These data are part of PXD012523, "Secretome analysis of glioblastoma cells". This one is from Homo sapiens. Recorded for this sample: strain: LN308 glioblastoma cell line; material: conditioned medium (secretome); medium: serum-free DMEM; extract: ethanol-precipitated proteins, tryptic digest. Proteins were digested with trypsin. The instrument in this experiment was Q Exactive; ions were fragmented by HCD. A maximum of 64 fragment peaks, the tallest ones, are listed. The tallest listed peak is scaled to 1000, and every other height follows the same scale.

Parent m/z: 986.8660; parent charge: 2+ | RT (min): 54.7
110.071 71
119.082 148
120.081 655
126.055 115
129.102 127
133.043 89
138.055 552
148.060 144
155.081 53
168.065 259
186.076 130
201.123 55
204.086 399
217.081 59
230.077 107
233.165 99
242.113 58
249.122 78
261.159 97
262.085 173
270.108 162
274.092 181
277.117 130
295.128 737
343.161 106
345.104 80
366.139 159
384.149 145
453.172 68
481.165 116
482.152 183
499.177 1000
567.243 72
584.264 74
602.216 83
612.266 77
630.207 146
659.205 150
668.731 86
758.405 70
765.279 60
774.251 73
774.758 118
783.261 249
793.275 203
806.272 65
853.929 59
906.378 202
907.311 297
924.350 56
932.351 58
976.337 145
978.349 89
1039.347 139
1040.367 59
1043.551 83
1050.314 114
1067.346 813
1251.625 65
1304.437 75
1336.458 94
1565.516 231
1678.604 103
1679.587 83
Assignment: TC[Carbamidomethyl]AC[Carbamidomethyl]HYNC[Carbamidomethyl]PGDNDIFE
Conf.: secure
Not ruled out: -
Modified residues: carbamidomethylation on C2, carbamidomethylation on C4 and carbamidomethylation on C8; Chemical formula: C80H113N23O30S3; Share of listed intensity explained: 64%; Bond coverage: 9 of 15; Protein match: CCN family member 2 (CCN2, P29279); Position in protein: 322-337; Taxon: Homo sapiens; Cleavage: one end was not made by the enzyme; Order taken from the database: T1-C2, A3-H5, P9-D11, N12-D13
Fragment ions:
- 148.06: y1
- 295.13: y2
- 906.38: y8
- 262.09: b2
- 630.21: b5
- 793.28: b6
- 907.31: b7
- 1067.35: b8
- 1336.46: b11
- 668.73: b11 2+
- 1565.52: b13
- 783.26: b13 2+
- 1678.60: b14
- 277.12: y2-H2O
- 1050.31: b8-NH3
- 774.25: b13-H2O 2+
- 602.22: a5
- 765.28: a6
- 1039.35: a8
- 978.35: prec-NH3 2+
- 155.08: internal PG
- 230.08: internal DN
- 233.17: internal IF-CO
- 261.16: internal IF
- 270.11: internal PGD
- 343.16: internal NDI
- 345.10: internal DND
- 384.15: internal PGDN
- 499.18: internal PGDND
- 110.07: immonium H
- 120.08: immonium F
- 133.04: immonium C(cam)
- 774.76: b13-H2O 2+ iso1